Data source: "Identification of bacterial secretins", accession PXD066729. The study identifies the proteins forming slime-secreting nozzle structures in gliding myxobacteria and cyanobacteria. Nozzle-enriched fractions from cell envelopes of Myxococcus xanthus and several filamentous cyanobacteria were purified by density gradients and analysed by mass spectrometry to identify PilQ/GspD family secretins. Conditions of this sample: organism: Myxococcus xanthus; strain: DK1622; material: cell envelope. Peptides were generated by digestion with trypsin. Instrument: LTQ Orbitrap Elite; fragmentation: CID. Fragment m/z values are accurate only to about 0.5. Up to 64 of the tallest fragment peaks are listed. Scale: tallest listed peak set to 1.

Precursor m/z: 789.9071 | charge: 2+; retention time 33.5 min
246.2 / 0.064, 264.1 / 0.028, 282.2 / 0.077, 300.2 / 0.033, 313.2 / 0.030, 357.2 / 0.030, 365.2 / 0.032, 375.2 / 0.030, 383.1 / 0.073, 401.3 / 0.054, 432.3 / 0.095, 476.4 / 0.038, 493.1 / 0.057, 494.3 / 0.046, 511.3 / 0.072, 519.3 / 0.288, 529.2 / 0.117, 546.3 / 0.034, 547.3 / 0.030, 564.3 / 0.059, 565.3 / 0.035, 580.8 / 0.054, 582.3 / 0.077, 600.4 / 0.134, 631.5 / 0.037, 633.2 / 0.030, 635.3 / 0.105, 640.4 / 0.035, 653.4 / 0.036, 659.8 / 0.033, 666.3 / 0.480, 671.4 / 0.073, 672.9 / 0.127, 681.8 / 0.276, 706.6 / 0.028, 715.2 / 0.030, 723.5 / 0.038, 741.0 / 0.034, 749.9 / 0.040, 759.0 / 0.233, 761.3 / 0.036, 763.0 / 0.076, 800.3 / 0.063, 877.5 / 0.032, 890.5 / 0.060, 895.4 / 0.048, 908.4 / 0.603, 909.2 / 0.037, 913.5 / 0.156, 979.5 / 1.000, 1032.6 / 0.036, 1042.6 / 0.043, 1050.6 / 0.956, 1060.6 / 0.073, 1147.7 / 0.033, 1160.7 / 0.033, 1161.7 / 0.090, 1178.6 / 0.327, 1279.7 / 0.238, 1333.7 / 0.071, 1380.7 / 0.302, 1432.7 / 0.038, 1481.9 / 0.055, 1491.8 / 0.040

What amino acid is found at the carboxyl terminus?
Residue: lysine (K).

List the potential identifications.
PTTTQAAELFSGEVK 0.99

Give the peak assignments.
y2: 246.2
b3-H2O: 282.2
b3: 300.2
y3-H2O: 357.2
y3: 375.2
b4-H2O: 383.1
b4: 401.3
y4: 432.3
b5-H2O: 511.3
y5: 519.3
b5: 529.2
b6-H2O: 582.3
b6: 600.4
y12 2+: 640.4
b7-H2O: 653.4
y6: 666.3
b7: 671.4
y13-H2O 2+: 681.8
b8: 800.3
y8-H2O: 890.5
b9-H2O: 895.4
y8: 908.4
b9: 913.5
y9: 979.5
b10-H2O: 1042.6
y10: 1050.6
b10: 1060.6
b11: 1147.7
y11-H2O: 1160.7
y11-NH3: 1161.7
y11: 1178.6
y12: 1279.7
b13: 1333.7
y13: 1380.7
b14: 1432.7
y14: 1481.9

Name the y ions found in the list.
y2, y3, y4, y5, y6, y8, y9, y10, y11, y12, y13 and y14.